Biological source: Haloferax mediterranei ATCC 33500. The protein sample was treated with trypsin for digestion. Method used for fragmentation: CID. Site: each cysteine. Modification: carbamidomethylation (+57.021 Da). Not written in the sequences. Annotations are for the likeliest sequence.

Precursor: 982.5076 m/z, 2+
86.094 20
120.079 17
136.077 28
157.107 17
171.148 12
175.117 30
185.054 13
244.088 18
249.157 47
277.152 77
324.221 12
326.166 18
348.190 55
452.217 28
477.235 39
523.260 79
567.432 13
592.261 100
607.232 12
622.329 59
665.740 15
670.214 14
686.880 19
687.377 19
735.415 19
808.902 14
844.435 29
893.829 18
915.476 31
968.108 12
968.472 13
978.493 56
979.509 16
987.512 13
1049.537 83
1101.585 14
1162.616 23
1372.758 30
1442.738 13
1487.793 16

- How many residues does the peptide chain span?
  It contains 17 residues.

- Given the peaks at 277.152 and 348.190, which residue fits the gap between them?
  The gap is 71.038, which matches alanine (A), residue mass 71.037.

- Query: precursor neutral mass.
  1963.001 Da, which is the difference m/z − 1.00728 multiplied by 2.

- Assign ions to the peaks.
  175.117 y(1) +R; 452.217 y(3) +NY; 523.260 y(4) +A; 622.329 y(5) +V; 735.415 y(6) +L; 978.493 y(8) +DQ; 1049.537 y(9) +A; 1162.616 y(10) +L; 1372.758 y(12) +PL; 686.880 y(12)++; 1487.793 y(13) +D; 808.902 y(14)++ +E; 844.435 y(15)++ +A; 277.152 b(2) +IY; 348.190 b(3) +A; 477.235 b(4) +E; 592.261 b(5) +D; 915.476 b(8) +PLL; 157.107 y(1)-H2O; 249.157 a(2); 86.094 imm. L/I; 136.077 imm. Y; 687.377 y(12)++ isotope

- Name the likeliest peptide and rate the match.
  IYAEDPLLADQLVANYR
Chance of being right: 0.99

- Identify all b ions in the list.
  b2, b3, b4, b5 and b8.

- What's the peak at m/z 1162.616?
  At m/z 1162.616: y(10), corresponding to the last 10 residues (LADQLVANYR), charge 1+.

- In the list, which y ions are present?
  y1, y3, y4, y5, y6, y8, y9, y10, y12, y13, y14 and y15.